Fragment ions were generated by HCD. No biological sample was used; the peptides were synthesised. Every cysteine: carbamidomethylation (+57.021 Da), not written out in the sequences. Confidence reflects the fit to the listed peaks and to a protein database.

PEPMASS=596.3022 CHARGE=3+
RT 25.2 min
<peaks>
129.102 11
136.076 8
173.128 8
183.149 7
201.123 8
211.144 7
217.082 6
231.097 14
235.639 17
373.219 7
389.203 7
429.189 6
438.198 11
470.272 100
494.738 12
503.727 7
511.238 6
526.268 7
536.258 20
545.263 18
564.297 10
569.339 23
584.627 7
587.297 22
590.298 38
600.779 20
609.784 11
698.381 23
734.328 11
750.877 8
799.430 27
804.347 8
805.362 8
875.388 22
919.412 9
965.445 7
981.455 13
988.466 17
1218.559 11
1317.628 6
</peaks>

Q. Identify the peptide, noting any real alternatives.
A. SERNSTEALTEVPPTR, 0.99

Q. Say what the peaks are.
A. 217.082 b2 | 231.097 int TE | 235.639 y4++ | 373.219 y3 | 429.189 b8-H2O++ | 438.198 b8++ | 470.272 y4 | 494.738 b9++ | 536.258 b10-H2O++ | 545.263 b10++ | 569.339 y5 | 590.298 precursor-H2O+++ | 600.779 b11-H2O++ | 609.784 b11++ | 698.381 y6 | 799.430 y7 | 804.347 b7 | 875.388 b8 | 988.466 b9 | 1218.559 b11 | 1317.628 b12

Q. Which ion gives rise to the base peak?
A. Peak m/z 470.272 -> y4: the last 4 residues (PPTR), charge 1+.

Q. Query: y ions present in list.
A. y3, y4, y5, y6 and y7.